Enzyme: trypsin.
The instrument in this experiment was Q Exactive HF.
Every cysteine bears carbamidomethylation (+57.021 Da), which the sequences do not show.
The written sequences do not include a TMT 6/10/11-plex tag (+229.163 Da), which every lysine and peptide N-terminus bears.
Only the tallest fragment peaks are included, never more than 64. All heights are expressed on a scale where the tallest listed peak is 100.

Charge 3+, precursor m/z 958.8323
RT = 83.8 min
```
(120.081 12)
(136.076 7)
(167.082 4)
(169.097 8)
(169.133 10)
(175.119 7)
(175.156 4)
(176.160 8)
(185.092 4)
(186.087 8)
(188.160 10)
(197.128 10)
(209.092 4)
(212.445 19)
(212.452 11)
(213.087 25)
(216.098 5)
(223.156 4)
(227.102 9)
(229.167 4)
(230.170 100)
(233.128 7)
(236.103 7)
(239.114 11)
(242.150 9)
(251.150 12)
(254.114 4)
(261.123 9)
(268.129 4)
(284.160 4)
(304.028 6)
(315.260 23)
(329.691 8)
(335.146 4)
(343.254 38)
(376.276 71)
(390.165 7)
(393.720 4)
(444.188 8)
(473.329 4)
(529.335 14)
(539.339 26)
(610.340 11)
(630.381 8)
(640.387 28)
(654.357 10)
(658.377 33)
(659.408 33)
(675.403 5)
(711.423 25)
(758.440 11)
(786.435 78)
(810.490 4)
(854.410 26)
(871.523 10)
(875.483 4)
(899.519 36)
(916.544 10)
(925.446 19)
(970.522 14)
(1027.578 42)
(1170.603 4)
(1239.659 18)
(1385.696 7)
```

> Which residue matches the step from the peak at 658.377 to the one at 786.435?
Gap of 128.058 observed, consistent with residue mass 128.059 for glutamine (Q).

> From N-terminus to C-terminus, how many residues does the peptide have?
20 residues in total.

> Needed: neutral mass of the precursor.
It is 2873.475 Da, since (m/z − 1.00728) × 3 gives that value.

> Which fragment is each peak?
| m/z | ion |
|---|---|
| 376.276 | y1 |
| 539.339 | y2 |
| 640.387 | y3 |
| 711.423 | y4 |
| 810.490 | y5 |
| 970.522 | y6 |
| 1170.603 | y8 |
| 1385.696 | y10 |
| 343.254 | b1 |
| 529.335 | b2 |
| 658.377 | b3 |
| 786.435 | b4 |
| 899.519 | b5 |
| 1027.578 | b6 |
| 1239.659 | b8 |
| 315.260 | a1 |
| 630.381 | a3 |
| 758.440 | a4 |
| 871.523 | a5 |
| 185.092 | int(PD-CO) |
| 186.087 | int(NA) |
| 213.087 | int(PD) |
| 216.098 | int(TN) |
| 223.156 | int(LH-CO) |
| 239.114 | int(HT) |
| 242.150 | int(QI) |
| 251.150 | int(LH) |
| 444.188 | int(WEQ) |
| 136.076 | Y immonium |
| 230.170 | intact tag |

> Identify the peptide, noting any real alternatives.
IWEQIQPDLHTNAECVATYK
Confidence: 99%
Close rivals: none

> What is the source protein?
Aminoacyl tRNA synthase complex-interacting multifunctional protein 1 (Aimp1, P31230), residues 268 to 287.

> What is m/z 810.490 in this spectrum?
m/z 810.490 is labelled y5, which refers to the last 5 residues (VATYK), charge 1+.